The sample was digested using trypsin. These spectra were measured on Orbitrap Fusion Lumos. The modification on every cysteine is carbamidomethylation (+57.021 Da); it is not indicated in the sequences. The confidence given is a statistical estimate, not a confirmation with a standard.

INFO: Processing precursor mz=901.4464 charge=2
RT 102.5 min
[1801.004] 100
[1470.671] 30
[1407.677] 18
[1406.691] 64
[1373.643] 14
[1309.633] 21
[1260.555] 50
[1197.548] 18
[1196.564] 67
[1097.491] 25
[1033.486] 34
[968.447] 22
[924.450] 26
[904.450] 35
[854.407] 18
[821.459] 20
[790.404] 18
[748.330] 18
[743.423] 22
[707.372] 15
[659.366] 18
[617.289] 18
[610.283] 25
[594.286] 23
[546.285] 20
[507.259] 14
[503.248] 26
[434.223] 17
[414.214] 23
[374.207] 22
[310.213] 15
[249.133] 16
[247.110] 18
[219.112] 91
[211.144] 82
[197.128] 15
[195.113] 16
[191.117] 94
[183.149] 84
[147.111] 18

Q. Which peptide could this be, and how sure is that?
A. AFIPLYENM(ox)LSGTAMK
Probability: 99%

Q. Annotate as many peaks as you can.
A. 191.117 is a2 | 219.112 is b2 | 1196.564 is y11-CH4SO | 1406.691 is y13-CH4SO | 1260.555 is y11 | 904.450 is y9-CH4SO | 1470.671 is y13 | 503.248 is internal PLYE | 1097.491 is y10 | 594.286 is y6 | 968.447 is y9 | 374.207 is internal PLY | 1309.633 is y12-CH4SO | 854.407 is y8 | 617.289 is internal PLYEN | 790.404 is y8-CH4SO | 147.111 is y1 | 707.372 is y7 | 507.259 is y5 | 1373.643 is y12

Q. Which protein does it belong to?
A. Cytosol aminopeptidase (g.23098, A0A1B6G7K8, Cuerna arida), residues 317 to 332.

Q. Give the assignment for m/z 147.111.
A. The ion observed at m/z 147.111 is y1. It represents the last residue (K), charge 1+.

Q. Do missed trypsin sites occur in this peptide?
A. It has none.

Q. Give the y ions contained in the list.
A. y1, y5, y6, y7, y8, y9, y10, y11, y12 and y13.